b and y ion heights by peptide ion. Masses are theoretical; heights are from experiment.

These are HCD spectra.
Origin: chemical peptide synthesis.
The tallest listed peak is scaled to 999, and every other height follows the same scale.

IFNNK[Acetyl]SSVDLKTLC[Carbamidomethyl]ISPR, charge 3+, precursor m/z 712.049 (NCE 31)
175.119 40 y1
261.160 340 b2
272.172 150 y2
316.663 30 y5^2+
359.204 320 y3
375.203 50 b3
472.288 160 y4
487.776 180 y8^2+
489.246 40 b4
544.318 260 y9^2+
601.832 130 y10^2+
632.318 519 y5
651.366 110 y11^2+
659.351 110 b5
694.882 290 y12^2+
695.372 220 b12^2+
738.398 899 y13^2+
745.403 360 y6
823.451 420 y14^2+
846.450 999 y7
880.472 380 y15^2+
937.494 969 y16^2+
974.545 300 y8
1011.028 410 y17^2+
1087.629 290 y9
1202.656 270 y10
1301.725 90 y11
1388.757 160 y12
1389.737 100 b12
1475.789 170 y13

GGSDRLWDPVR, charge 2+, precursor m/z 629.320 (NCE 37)
175.119 340 y1
202.082 10 b3
274.187 10 y2
317.109 10 b4
371.240 999 y3
444.204 10 b8^2+
471.269 40 y7^2+
473.210 70 b5
486.267 30 y4
492.730 10 b9^2+
572.299 20 y9^2+
586.294 20 b6
672.346 50 y5
772.374 40 b7
785.430 50 y6
887.401 639 b8
1083.522 20 b10

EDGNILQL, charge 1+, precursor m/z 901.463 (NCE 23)
260.160 190 y2
373.245 330 y3
416.141 350 b4
486.329 90 y4
529.225 849 b5
642.309 939 b6
770.368 999 b7

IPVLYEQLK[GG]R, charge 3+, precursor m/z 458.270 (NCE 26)
175.119 130 y1
209.132 20 y2^2+
211.144 140 b2
265.674 60 y3^2+
310.213 240 b3
329.703 40 y4^2+
394.225 20 y5^2+
417.257 509 y2
423.297 130 b4
475.756 110 y6^2+
530.341 539 y3
532.298 160 y7^2+
581.833 140 y8^2+
586.360 180 b5
630.359 999 y9^2+
658.399 330 y4
715.403 180 b6
787.442 170 y5
843.461 160 b7
950.505 230 y6
1063.589 190 y7
1162.658 10 y8

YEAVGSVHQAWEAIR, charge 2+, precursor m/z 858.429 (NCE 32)
175.119 260 y1
288.203 60 y2
293.113 929 b2
359.240 250 y3
364.150 999 b3
463.219 80 b4
488.283 130 y4
505.762 340 y8^2+
520.240 30 b5
555.296 50 y9^2+
598.812 80 y10^2+
607.272 60 b6
627.323 380 y11^2+
674.362 230 y5
676.857 320 y12^2+
706.341 30 b7
712.376 509 y13^2+
745.399 460 y6
776.897 110 y14^2+
843.400 110 b8
873.458 559 y7
971.458 90 b9
1010.517 939 y8
1042.495 70 b10
1109.585 210 y9
1196.617 200 y10
1228.575 30 b11
1253.639 899 y11
1352.707 180 y12
1357.617 40 b12
1423.744 150 y13
1428.654 30 b13
1541.738 20 b14

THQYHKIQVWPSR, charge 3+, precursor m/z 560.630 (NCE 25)
175.119 133 y1
239.114 733 b2
359.204 266 y3
367.172 133 b3
398.198 200 b6^2+
454.741 266 b7^2+
507.298 133 y8^2+
518.770 200 b8^2+
545.283 266 y4
568.304 266 b9^2+
575.828 200 y9^2+
644.352 266 y5
657.359 466 y10^2+
661.344 133 b10^2+
721.389 999 y11^2+
772.410 333 y6
885.494 266 y7

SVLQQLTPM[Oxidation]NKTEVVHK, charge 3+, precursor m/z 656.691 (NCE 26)
147.113 146 y1
187.108 586 b2
284.172 146 y2
300.192 226 b3
428.250 120 b4
477.772 27 y8^2+
482.309 40 y4
551.290 266 y9^2+
556.309 67 b5
599.816 879 y10^2+
650.340 480 y11^2+
669.393 53 b6
706.882 533 y12^2+
712.399 80 y6
770.911 999 y13^2+
834.941 506 y14^2+
891.483 693 y15^2+
1198.625 107 y10

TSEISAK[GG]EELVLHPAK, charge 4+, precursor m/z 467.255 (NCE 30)
147.113 350 y1
189.087 619 b2
218.150 110 y2
226.634 60 y4^2+
283.176 90 y5^2+
315.203 999 y3
318.130 130 b3
332.711 100 y6^2+
389.253 70 y7^2+
431.214 40 b4
452.262 330 y4
453.774 50 y8^2+
479.268 50 y12^3+
516.963 50 y13^3+
518.295 110 y9^2+
565.346 529 y5
639.364 210 y10^2+
664.414 420 y6
674.883 120 y11^2+
718.399 450 y12^2+
774.941 160 y13^2+
777.498 210 y7
906.541 110 y8
1035.583 190 y9

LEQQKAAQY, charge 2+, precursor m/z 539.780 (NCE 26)
182.081 609 y1
243.134 999 b2
310.140 280 y2
349.695 30 b6^2+
371.193 230 b3
381.177 70 y3
385.214 130 b7^2+
418.717 569 y7^2+
449.243 480 b8^2+
452.214 50 y4
483.238 130 y8^2+
499.251 170 b4
580.309 270 y5
627.346 80 b5
698.383 160 b6
708.367 330 y6
769.420 410 b7
836.426 709 y7
897.479 330 b8
965.469 140 y8